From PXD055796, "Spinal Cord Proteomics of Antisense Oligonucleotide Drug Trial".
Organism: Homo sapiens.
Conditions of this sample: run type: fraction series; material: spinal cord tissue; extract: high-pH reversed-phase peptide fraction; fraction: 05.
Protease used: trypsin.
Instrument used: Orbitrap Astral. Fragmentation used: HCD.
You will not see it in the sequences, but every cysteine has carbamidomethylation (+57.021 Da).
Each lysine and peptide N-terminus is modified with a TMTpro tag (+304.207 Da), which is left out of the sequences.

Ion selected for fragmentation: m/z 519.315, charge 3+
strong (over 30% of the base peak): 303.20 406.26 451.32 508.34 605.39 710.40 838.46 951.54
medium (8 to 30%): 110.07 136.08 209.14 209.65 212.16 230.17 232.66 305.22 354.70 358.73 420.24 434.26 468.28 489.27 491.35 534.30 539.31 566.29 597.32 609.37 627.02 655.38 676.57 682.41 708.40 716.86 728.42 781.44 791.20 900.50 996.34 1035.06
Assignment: YELAGLPGK
How sure: 0.99
Next best: none in contention
Elemental formula: C60[13C]14H120N12[15N]4O19; Theoretical neutral mass: 1554.9267 Da; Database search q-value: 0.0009; Organism: Homo sapiens; Precursor neutral mass: 1554.923 Da; Residues the ladder does not order: none
Interpreted peaks: 136.08 Y immonium | 303.20 y3^2+ | 305.22 whole tag | 451.32 y1 | 468.28 b1 | 508.34 y2 | 597.32 b2 | 605.39 y3 | 682.41 a3 | 710.40 b3 | 781.44 b4 | 838.46 b5 | 951.54 b6